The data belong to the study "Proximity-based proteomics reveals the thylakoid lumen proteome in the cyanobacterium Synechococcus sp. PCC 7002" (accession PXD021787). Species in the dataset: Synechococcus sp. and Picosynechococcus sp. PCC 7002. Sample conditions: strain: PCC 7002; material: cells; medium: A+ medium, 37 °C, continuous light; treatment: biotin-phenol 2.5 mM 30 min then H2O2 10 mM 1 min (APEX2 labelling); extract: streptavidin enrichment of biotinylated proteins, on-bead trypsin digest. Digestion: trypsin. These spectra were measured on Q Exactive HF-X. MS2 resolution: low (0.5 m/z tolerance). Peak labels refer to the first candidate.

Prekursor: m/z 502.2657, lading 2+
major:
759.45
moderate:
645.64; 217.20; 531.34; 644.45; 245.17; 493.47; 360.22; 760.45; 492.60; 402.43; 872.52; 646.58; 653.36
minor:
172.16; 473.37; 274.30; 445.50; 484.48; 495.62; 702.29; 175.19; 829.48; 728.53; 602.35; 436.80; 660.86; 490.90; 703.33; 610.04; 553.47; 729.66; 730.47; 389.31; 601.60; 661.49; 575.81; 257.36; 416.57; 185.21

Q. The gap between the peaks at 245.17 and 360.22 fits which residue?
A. With a residue mass of 115.03, aspartate (D) matches the gap of 115.05.

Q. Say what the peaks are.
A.
759.45  y6
217.20  a2
531.34  y4
644.45  y5
245.17  b2
493.47  precursor-H2O++
360.22  b3
760.45  y6 iso1
402.43  y3
872.52  y7
473.37  b4
274.30  y2
175.19  y1
829.48  b7
602.35  b5
436.80  y7++

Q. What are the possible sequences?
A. MIDLEQVR
Probability: 99%
Other possibilities: none

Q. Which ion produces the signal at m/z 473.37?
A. The ion observed at m/z 473.37 is b4. It represents the first 4 residues (MIDL), charge 1+.

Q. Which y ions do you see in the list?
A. y1, y2, y3, y4, y5, y6 and y7.